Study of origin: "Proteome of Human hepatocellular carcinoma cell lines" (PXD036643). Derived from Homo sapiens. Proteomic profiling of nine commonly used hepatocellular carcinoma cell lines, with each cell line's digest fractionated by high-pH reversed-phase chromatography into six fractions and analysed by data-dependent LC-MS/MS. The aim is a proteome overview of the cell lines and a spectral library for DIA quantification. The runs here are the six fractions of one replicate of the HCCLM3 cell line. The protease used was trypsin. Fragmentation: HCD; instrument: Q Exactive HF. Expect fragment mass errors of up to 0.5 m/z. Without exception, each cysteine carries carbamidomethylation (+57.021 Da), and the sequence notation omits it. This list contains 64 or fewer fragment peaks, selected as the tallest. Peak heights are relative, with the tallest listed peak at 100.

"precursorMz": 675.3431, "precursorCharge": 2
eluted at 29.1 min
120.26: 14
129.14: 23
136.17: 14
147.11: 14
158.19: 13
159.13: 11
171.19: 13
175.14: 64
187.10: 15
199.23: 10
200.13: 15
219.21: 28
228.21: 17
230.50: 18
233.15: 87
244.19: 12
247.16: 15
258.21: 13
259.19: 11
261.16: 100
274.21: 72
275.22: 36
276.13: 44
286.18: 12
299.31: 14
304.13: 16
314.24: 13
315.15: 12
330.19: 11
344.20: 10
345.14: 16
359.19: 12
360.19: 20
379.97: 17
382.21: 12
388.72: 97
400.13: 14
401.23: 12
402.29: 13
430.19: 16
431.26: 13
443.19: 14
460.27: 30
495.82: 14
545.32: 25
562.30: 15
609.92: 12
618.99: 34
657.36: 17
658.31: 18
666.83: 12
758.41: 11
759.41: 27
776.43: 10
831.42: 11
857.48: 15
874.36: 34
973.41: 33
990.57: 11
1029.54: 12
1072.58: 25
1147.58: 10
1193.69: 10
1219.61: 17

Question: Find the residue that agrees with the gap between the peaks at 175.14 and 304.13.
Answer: A residue mass of 129.04, that of glutamate (E), matches the observed gap of 128.99.

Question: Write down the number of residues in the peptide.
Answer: Peptide length = 11 residues.

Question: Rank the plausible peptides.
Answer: IFVVDSNDRER, probability 0.99

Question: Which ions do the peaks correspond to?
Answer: y1 = 175.14, a2 = 233.15, b2 = 261.16, y2-18 = 286.18, y2 = 304.13, y5^2 = 345.14, b3 = 360.19, y6^2 = 388.72, y3-17 = 443.19, y3 = 460.27, y8^2 = 495.82, y9^2 = 545.32, y10^2 = 618.99, b7-17 = 758.41, y6 = 776.43, y7-17 = 874.36, y8-17 = 973.41, y8 = 990.57, b9-17 = 1029.54, a10 = 1147.58, y10-17 = 1219.61

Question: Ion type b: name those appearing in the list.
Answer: b2 and b3.

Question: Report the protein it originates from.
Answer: ADP-ribosylation factor 1 (ARF1, P84077), residues 89 to 99; it is shared, with other genes numbering 3.